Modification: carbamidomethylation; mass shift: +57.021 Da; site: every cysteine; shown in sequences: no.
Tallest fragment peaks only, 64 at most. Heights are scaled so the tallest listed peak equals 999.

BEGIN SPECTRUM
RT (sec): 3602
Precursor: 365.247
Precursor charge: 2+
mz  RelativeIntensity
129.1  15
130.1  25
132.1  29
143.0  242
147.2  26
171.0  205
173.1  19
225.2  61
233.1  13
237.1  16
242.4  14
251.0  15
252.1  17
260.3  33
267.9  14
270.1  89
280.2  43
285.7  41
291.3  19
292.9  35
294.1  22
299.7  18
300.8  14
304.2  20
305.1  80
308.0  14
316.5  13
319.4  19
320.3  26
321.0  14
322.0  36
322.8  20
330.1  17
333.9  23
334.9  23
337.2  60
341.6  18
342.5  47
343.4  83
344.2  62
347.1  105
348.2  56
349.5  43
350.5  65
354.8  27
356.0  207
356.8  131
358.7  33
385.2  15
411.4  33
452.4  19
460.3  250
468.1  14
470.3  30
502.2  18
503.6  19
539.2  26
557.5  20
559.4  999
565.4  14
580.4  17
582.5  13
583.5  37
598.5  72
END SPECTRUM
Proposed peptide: GLVSIIK
Match confidence: 99%
Chemical formula: C34H64N8O9
Explained intensity: 50%
Bonds covered: 4 of 6
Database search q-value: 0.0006
Source protein: Teichoic acid poly(glycerol phosphate) polymerase (tagF, P13485)
Position in protein: 299-305
Species: Bacillus subtilis
Measured neutral mass: 728.479 Da
Identified fragments:
559.4 y5
460.3 y4
143.0 a2
171.0 b2
270.1 b3
583.5 b6
260.3 y2
470.3 b5
147.2 y1
130.1 y1-NH3

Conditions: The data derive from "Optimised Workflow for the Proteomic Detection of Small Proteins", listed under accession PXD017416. Sample origin: Bacillus subtilis subsp. subtilis str. 168. The enzyme used for digestion was trypsin. MS2 fragmentation method: CID. Fragments were measured at unit resolution, so match them within 0.5 m/z.